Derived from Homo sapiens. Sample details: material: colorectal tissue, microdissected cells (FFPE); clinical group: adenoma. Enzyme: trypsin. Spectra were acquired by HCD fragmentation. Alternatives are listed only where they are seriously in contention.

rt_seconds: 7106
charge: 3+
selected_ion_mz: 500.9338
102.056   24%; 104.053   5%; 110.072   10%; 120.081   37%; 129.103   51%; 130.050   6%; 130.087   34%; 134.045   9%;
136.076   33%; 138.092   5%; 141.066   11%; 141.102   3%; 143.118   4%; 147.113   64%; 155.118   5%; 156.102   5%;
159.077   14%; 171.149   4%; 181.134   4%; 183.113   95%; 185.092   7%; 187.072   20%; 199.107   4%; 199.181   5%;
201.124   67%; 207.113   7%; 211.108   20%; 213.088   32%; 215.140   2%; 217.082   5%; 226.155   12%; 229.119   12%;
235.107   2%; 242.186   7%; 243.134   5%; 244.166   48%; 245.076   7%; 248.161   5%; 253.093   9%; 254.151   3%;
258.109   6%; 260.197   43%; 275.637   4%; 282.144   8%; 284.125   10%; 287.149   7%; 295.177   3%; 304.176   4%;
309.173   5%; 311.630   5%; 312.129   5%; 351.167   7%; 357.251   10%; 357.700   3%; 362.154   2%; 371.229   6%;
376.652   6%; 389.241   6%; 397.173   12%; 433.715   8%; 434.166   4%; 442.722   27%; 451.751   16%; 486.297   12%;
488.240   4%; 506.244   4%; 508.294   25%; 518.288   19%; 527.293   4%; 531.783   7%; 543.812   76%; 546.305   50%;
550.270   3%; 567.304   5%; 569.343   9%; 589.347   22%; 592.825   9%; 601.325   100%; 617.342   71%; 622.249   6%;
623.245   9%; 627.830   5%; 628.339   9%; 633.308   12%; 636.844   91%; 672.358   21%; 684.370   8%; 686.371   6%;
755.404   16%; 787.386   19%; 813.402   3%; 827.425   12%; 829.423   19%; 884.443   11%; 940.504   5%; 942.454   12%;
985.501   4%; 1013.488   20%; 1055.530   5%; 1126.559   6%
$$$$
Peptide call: EVADAIRLN[Deamidated]EELK (confidence 0.90)
Formula: C64H109N17O24; Explained intensity: 48%; Backbone bonds with an ion: 12 of 12; Order not fixed by the main ion series: none
Assignments: [(102.06, "a1"), (129.10, "y1-18"), (130.09, "y1-17"), (147.11, "y1"), (159.08, "internal AD-28"), (187.07, "internal AD"), (201.12, "a2"), (211.11, "b2-18"), (215.14, "internal EL-28"), (217.08, "internal N[Deamidated]E-28"), (229.12, "b2"), (242.19, "y2-18"), (243.13, "internal EL"), (245.08, "internal N[Deamidated]E"), (258.11, "internal ADA"), (260.20, "y2"), (282.14, "b3-18"), (371.23, "y3-18"), (389.24, "y3"), (397.17, "b4-18"), (451.75, "y7^2"), (508.29, "y8^2"), (518.29, "y4"), (543.81, "y9^2"), (601.33, "y10^2"), (633.31, "y5"), (636.84, "y11^2"), (686.37, "y12^2"), (755.40, "b7")]